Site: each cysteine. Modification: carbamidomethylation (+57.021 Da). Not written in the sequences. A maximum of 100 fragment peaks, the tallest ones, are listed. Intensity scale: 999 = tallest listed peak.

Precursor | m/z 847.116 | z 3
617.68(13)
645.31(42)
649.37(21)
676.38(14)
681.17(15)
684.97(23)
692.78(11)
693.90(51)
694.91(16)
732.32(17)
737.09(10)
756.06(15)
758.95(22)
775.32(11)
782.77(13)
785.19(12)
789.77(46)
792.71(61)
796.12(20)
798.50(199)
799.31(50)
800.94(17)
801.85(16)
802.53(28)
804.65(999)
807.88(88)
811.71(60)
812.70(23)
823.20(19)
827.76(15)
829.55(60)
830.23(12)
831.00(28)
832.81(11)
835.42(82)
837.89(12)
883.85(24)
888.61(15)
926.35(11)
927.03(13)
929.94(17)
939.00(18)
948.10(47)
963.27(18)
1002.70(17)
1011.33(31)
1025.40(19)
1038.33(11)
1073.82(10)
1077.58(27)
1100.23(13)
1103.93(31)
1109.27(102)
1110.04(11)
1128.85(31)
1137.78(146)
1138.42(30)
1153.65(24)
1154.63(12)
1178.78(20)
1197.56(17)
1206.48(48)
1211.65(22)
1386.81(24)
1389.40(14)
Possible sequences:
* KHGPVGLLHVDAHTDTTDKALGEK	confident, 99%
Elemental formula: C110H179N33O36
Intensity explained: 59%
Backbone bonds with an ion: 7 of 23
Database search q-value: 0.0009
Protein: Guanidino acid hydrolase, mitochondrial (AGMAT, Q9BSE5)
Residues: 175-198
Protein's organism: Homo sapiens
Order not shown by the fragments: P4-L8, H9-D11, A12-T14, D15-D18, K19-K24
Annotated peaks: 645.31 -> y_6, 684.97 -> y_13-H2O^2, 693.90 -> y_13^2, 798.50 -> b_23^3 or y_23-H2O^3, 802.53 -> b_8, 804.65 -> y_23^3, 831.00 -> b_16-H2O^2, 948.10 -> b_18^2, 1077.58 -> y_10, 1109.27 -> y_21^2, 1137.78 -> y_22^2, 1153.65 -> b_11, 1154.63 -> b_11+i, 1386.81 -> y_13

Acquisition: The sample under study is from Homo sapiens. The sample: material: cultured cells; health: colorectal cancer; mixed cell lines: SW480 (non-metastatic) and SW620 (metastatic). Protease for the digest: trypsin. The measurements were made on LTQ Orbitrap Velos. Fragment m/z values are accurate only to about 0.5.